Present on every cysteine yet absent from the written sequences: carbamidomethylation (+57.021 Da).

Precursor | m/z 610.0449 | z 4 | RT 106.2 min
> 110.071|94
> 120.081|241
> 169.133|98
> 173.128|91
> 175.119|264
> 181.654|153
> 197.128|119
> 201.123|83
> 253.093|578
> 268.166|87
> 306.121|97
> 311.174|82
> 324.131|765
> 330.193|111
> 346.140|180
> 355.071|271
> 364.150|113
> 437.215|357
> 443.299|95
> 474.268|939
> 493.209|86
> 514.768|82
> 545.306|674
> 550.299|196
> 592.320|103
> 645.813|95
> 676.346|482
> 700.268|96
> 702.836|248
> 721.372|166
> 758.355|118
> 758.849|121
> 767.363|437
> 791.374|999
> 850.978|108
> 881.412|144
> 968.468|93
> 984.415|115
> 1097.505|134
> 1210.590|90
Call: DHAILGNIGHFDNEIDMAGLER, very strong, 99%
PTMs: none; Molecular formula: C104H161N31O35S; Calculated monoisotopic mass: 2436.1492 Da; Bonds covered: 14 of 21; Source protein: Adenosylhomocysteinase (ahcY, P9WGV3); Protein positions: 354-375; Organism: Mycobacterium tuberculosis; Stretches of unproven order: D1-H2, G6-N7, I8-H10, F11-D12, G19-E21
Matched peaks: y1 (175.119) | y4 (474.268) | y5 (545.306) | y6 (676.346) | y7 (791.374) | b2 (253.093) | b3 (324.131) | b4 (437.215) | b5 (550.299) | b7 (721.372) | b10 2+ (514.768) | b12 2+ (645.813) | b13 2+ (702.836) | b14 2+ (767.363) | b16 2+ (881.412) | b3-H2O (306.121) | b14-H2O 2+ (758.355) | b14-NH3 2+ (758.849) | imm. H (110.071) | imm. F (120.081)

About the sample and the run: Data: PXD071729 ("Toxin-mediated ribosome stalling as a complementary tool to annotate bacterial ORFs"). Sample origin: Mycobacterium tuberculosis H37Rv. The proteins had been digested by trypsin. The instrument in this experiment was Orbitrap Eclipse.